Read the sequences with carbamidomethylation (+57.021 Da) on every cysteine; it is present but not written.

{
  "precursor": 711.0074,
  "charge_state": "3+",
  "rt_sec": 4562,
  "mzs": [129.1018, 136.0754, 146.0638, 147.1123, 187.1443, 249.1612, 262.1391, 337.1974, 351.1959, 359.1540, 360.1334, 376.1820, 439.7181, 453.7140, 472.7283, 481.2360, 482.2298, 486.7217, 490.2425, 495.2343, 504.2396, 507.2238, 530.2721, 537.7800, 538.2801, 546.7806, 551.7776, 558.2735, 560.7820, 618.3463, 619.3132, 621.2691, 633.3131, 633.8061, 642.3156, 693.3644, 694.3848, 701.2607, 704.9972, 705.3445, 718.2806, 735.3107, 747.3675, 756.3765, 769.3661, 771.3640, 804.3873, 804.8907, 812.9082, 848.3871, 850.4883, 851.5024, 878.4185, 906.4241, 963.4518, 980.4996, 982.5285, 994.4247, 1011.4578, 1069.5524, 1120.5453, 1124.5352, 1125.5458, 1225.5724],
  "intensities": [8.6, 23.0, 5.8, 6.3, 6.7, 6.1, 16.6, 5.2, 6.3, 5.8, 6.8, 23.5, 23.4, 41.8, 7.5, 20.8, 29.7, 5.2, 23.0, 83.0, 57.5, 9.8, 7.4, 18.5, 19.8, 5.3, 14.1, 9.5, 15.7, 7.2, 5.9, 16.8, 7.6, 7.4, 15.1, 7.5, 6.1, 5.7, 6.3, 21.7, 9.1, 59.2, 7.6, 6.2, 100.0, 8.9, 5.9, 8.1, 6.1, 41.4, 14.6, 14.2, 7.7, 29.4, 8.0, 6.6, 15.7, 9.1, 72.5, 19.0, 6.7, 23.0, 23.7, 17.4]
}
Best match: [+42.0106]-MDIRPNHTIYINNMNDK
Probability: 99%
Precursor error: +0.8 ppm | Matched intensity: 72% | Protein match: U2 small nuclear ribonucleoprotein B'' (SNRPB2, P08579) | Position in protein: 1-17 | Species: Homo sapiens | Neutral mass: 2130.000 Da | Order taken from the database: M1-R4, P5-N6
Explained peaks:
m/z 147.1123: y1
m/z 262.1391: y2
m/z 376.1820: y3
m/z 507.2238: y4
m/z 621.2691: y5
m/z 735.3107: y6
m/z 848.3871: y7
m/z 1011.4578: y8
m/z 1124.5352: y9
m/z 1225.5724: y10
m/z 558.2735: b4
m/z 769.3661: b6
m/z 906.4241: b7
m/z 453.7140: b7++
m/z 504.2396: b8++
m/z 1120.5453: b9
m/z 560.7820: b9++
m/z 642.3156: b10++
m/z 812.9082: b13++
m/z 878.4185: b14++
m/z 129.1018: y1-H2O
m/z 359.1540: y3-NH3
m/z 718.2806: y6-NH3
m/z 994.4247: y8-NH3
m/z 495.2343: b8-H2O++
m/z 551.7776: b9-H2O++
m/z 633.3131: b10-H2O++
m/z 633.8061: b10-NH3++
m/z 747.3675: b12-NH3++
m/z 804.3873: b13-NH3++
m/z 146.0638: a1
m/z 530.2721: a4
m/z 704.9972: precursor-H2O+++
m/z 360.1334: int NNM
m/z 136.0754: Y immonium
m/z 804.8907: b13-NH3++ M+1
m/z 1125.5458: y9 M+1

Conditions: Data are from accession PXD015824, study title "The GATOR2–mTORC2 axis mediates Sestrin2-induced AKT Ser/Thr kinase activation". Sample species: Homo sapiens. Conditions of this sample: strain: HepG2; material: cell lysate; extract: anti-Flag pull-down; time: 24 h after adenovirus. Digest: trypsin. For these measurements the instrument was Orbitrap Fusion and fragmentation was done by HCD.